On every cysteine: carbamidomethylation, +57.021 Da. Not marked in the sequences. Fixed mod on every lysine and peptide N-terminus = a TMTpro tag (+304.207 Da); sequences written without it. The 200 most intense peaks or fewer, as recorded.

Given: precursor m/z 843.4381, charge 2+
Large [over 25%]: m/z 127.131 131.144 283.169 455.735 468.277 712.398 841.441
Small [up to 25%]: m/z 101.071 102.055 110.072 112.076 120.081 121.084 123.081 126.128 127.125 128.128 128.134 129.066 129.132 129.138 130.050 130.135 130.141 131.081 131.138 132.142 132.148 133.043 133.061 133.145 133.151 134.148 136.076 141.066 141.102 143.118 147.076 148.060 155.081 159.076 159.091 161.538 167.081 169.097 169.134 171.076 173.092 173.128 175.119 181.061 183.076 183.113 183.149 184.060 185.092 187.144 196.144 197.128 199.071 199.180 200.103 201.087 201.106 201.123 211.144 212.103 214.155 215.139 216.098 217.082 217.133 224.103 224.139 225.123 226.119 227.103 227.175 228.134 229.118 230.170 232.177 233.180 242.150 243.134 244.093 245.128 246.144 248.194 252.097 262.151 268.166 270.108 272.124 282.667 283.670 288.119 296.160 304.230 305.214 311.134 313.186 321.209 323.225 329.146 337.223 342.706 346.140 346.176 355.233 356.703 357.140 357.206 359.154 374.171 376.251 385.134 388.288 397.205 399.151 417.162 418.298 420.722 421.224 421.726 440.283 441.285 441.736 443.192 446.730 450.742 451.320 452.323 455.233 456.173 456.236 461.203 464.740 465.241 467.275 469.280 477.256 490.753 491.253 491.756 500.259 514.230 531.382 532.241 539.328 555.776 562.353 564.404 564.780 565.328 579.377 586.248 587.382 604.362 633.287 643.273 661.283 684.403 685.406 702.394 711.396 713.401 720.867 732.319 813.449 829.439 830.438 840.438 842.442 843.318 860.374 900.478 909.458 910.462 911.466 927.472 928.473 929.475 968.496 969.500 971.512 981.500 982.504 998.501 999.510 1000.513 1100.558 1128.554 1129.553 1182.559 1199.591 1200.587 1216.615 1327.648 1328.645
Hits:
1. YPFESAEAQLLN [confident, 99%]
Modified residues: only the fixed ones
Formula: C71[13C]7H117N15[15N]2O24
Calculated monoisotopic mass: 1684.8633 Da
Precursor mass error: -1.0 ppm
Intensity explained: 58%
Cleavages seen: 10 of 11
Source protein: Ribonucleoside-diphosphate reductase large subunit (RRM1, P23921)
Order not shown by the fragments: L11-N12
Fragment annotation:
y2: 246.144
b1: 468.277
b2: 565.328
b3: 712.398
b4: 841.441
b5: 928.473
b6: 999.510
b7: 1128.554
b8: 1199.591
b9: 1327.648
y2-18: 228.134
y2-17: 229.118
y4-18: 469.280
b5-18: 910.462
b6-18: 981.500
a1: 440.283
a3: 684.403
a4: 813.449
a5: 900.478
a6: 971.512
a7: 1100.558
int ESA-18: 270.108
int AEA: 272.124
int ESA: 288.119
int EAQ-18: 311.134
int AQL: 313.186
int EAQ: 329.146
int QLL: 355.233
int SAEA: 359.154
int PFE: 374.171
int ESAE: 417.162
int PFES: 461.203
int PFESA: 532.241
int PFESAE: 661.283
imm(Q): 101.071
imm(E): 102.055
imm(F): 120.081
imm(Y): 136.076
tag ion: 305.214
tag reporter: 126.128
tag reporter: 127.125
tag reporter: 127.131
tag reporter: 128.128
tag reporter: 128.134
tag reporter: 129.132
tag reporter: 129.138
tag reporter: 130.135
tag reporter: 130.141
tag reporter: 131.138
tag reporter: 131.144
tag reporter: 132.142
tag reporter: 132.148
tag reporter: 133.145
tag reporter: 133.151
tag reporter: 134.148
imm(F)+i: 121.084
a1+i: 441.285
a3+i: 685.406
b3+i: 713.401
b4+i: 842.442
b5-18+i: 911.466
b5+i: 929.475
b6-18+i: 982.504
b6+i: 1000.513
b7+i: 1129.553
b8+i: 1200.587
b9+i: 1328.645

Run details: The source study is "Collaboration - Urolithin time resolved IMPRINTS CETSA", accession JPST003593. Derived from Homo sapiens. Recorded for this sample: strain: HEK293; material: cells; fraction: 8. Enzyme used for proteolysis: trypsin. Instrument: Q Exactive (fragmentation by HCD).